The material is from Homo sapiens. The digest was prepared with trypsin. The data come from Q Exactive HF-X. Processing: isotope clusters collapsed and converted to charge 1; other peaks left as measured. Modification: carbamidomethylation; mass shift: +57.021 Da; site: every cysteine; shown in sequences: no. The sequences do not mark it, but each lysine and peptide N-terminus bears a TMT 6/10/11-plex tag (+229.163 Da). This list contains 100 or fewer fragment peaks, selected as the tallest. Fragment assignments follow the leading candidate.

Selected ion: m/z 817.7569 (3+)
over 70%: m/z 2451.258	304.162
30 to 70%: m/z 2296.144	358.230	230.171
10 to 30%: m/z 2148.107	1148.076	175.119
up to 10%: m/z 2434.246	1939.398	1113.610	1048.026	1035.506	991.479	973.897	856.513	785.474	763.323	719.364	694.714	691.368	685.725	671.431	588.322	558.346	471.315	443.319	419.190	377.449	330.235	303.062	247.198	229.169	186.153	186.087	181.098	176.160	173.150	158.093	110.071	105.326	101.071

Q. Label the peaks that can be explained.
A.
- 175.119: y1 +R
- 304.162: y2 +E
- 419.190: y3 +D
- 763.323: y6 +NTE
- 358.230: b1 +Q
- 471.315: b2 +L
- 558.346: b3 +S
- 671.431: b4 +L
- 785.474: b5 +N
- 856.513: b6 +A
- 1113.610: b8 +QE
- 2148.107: b15
- 158.093: y1-NH3
- 330.235: a1
- 443.319: a2
- 2451.258: p
- 186.087: int. NA
- 101.071: Imm-Q
- 230.171: whole tag

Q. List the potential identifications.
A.
1) QLSLNAQESMKNTEDER: high

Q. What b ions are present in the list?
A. b1, b2, b3, b4, b5, b6, b8 and b15.

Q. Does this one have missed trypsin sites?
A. Uncut after K11; total 1.